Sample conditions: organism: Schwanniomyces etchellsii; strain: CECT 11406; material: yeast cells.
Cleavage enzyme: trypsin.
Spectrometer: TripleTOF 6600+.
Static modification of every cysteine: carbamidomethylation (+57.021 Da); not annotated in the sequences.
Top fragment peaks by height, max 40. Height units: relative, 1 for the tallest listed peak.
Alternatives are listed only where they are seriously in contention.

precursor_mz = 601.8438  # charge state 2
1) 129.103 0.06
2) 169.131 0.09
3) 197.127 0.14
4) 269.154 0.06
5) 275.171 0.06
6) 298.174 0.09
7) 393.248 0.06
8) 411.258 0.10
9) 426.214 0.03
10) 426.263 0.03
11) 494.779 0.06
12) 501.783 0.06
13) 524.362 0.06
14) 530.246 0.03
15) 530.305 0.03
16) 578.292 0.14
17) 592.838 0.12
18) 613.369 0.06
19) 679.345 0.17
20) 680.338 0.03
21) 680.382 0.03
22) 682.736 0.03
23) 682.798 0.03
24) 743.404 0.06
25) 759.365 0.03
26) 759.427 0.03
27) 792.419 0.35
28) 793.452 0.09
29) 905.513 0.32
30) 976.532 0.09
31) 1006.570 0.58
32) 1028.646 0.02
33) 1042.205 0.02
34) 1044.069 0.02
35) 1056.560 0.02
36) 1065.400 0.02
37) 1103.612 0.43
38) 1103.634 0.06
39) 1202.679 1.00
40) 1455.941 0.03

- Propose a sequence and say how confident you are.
  - VPTIITAMTAGK (99%)

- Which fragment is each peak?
  275.171: y3 +AGK
578.292: y6 +AMT
679.345: y7 +T
792.419: y8 +I
905.513: y9 +I
1006.570: y10 +T
1103.612: y11 +P
197.127: b2 +VP
298.174: b3 +T
411.258: b4 +I
1056.560: b11
129.103: y1-H2O
494.779: y10-H2O 2+
393.248: b4-H2O
169.131: a2
592.838: precursor-H2O 2+
1202.679: precursor

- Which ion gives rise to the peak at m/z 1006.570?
  That's y10 at m/z 1006.570, in other words the last 10 residues (TIITAMTAGK), charge 1+.

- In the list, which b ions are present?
  b2, b3, b4 and b11.